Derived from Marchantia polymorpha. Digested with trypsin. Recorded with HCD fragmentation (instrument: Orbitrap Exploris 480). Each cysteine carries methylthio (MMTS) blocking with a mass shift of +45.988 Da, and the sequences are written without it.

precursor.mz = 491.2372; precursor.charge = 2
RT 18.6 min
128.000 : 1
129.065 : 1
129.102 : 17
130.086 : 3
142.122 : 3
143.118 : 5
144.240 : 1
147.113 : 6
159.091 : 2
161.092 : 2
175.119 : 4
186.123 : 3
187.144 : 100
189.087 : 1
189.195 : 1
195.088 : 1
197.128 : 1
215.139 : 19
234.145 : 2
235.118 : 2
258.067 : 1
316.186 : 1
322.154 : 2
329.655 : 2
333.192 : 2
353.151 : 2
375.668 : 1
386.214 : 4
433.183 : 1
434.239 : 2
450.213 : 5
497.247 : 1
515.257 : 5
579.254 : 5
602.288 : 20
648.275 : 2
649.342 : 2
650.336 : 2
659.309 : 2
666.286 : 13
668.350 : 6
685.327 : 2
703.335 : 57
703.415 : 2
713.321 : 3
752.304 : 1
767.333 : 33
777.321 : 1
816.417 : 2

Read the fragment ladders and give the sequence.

The precursor sits at m/z 491.2372 with charge 2+, so the neutral mass is 980.460 Da.

The y series goes from the C-terminus, and its starting value is water plus a proton (19.018):
y1 175.119: +156.101 = R
y2 322.154: +147.035 = M(+15.99)
y3 450.213: +128.059 = Q
y4 579.254: +129.041 = E
y5 666.286: +87.032 = S
y6 767.333: +101.047 = T
Subtract the last y ion from the whole peptide (MH+): 214.13 = tentatively L/I + T, order unknown

b ions, from the N-terminus, starting at a proton (1.007):
b2 215.139: +214.132 = tentatively L/I + T, order unknown
b3 316.186: +101.047 = T

So far the sequence reads [gap 214.132]TSEQM[+15.9949]R, with masses in place of the unread parts.

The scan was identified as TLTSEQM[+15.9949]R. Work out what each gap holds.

214.132: TL, 214.132 by calculation
Calculated mass 980.460 Da; observed 980.460 Da.

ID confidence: 99%
Matched peaks: 175.119 y1, 322.154 y2, 450.213 y3, 579.254 y4, 666.286 y5, 767.333 y6, 215.139 b2, 316.186 b3, 386.214 y3-CH4SO, 433.183 y3-NH3, 515.257 y4-CH4SO, 602.288 y5-CH4SO, 648.275 y5-H2O, 703.335 y6-CH4SO, 816.417 y7-CH4SO, 197.128 b2-H2O, 187.144 a2, 161.092 int TS-CO, 189.087 int TS